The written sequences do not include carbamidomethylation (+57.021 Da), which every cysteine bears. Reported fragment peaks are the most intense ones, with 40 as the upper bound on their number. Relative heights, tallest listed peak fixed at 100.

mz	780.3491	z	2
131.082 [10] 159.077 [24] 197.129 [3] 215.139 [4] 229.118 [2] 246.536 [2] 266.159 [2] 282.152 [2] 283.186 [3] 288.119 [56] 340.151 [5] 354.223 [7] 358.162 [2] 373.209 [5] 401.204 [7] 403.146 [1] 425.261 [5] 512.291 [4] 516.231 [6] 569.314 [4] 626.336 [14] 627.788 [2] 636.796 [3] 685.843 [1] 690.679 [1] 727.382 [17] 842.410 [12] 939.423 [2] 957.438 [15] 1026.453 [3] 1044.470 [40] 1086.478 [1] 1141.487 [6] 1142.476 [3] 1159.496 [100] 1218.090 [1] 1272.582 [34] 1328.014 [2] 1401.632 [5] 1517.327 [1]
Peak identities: {"a2": 131.08, "b2": 159.08, "internal ID": 229.12, "y2-NH3": 266.16, "y2": 283.19, "b3": 288.12, "internal EID-H2O": 340.15, "y3": 354.22, "internal EID": 358.16, "a4": 373.21, "b4": 401.20, "y4": 425.26, "y5": 512.29, "b5": 516.23, "y6": 569.31, "y7": 626.34, "y13-H2O^2": 627.79, "y13^2": 636.80, "y8": 727.38, "y9": 842.41, "y10-H2O": 939.42, "y10": 957.44, "y11-H2O": 1026.45, "y11": 1044.47, "y12-H2O": 1141.49, "y12-NH3": 1142.48, "y12": 1159.50, "y13": 1272.58, "y14": 1401.63}
Possible sequences: {"SAEIDSDDTGGSAAQK[+8.0142]": "99%"}
Calculated mass: 1558.6838 Da; Bond coverage: 13 of 15; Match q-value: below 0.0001

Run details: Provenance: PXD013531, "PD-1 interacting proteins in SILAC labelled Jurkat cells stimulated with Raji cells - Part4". Derived from Homo sapiens. The sample: strain: Jurkat T cells with heavy-labelled Raji B cells; material: PD-1-OST affinity-purified complexes from cell lysate; extract: Strep-Tactin affinity purification. Digestion enzyme: trypsin. Instrument: Orbitrap Fusion Lumos. Peaks come from MaxQuant's processed lists, in which most multiply charged fragments are given as 1+.